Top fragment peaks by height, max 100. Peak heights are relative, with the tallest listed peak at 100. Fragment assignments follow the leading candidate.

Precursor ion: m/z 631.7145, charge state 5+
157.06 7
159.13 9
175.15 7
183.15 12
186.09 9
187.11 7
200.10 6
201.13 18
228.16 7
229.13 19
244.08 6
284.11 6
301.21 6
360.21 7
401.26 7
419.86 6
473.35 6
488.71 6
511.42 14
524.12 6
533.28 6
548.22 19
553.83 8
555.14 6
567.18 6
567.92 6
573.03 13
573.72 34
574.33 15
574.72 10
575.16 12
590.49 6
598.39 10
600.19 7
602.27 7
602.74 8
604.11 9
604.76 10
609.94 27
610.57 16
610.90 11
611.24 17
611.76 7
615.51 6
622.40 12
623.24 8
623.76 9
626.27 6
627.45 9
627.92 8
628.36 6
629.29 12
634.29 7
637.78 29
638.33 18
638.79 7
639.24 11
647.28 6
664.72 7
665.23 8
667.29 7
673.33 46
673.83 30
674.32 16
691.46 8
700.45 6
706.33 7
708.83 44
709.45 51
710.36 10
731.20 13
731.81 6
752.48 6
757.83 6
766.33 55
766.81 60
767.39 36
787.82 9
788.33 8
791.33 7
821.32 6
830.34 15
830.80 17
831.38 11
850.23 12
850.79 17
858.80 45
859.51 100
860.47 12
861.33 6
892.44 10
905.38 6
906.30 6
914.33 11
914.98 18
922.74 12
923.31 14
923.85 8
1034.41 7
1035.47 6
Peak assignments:
m/z 175.15: y1
m/z 673.33: y6
m/z 708.83: y13 2+
m/z 766.81: y14 2+
m/z 830.80: y15 2+
m/z 858.80: y16 2+
m/z 923.31: y17 2+
m/z 229.13: b2
m/z 905.38: b18 2+
m/z 228.16: y2-H2O
m/z 201.13: a2
Peptide: LDQGNLHTSVSSAQGQDAAQSEEKRGITAR - 0.99
PTMs: none
Molecular formula: C127H212N44O50
Calculated mass: 3153.5399 Da
Intensity explained: 20%
Cleavages seen: 9 of 29
Protein match: Cornulin (CRNN, Q9UBG3)
Position in protein: 455-484
Protein's organism: Homo sapiens

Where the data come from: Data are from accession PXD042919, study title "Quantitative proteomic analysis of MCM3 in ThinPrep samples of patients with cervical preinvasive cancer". The biological source of the sample is Homo sapiens. Recorded for this sample: material: cervical cytology cells (ThinPrep liquid-based sample); method: Orbitrap Fusion Lumos, DDA. Peptides were generated by digestion with trypsin. Low-resolution MS/MS; allow 0.5 m/z on fragment masses.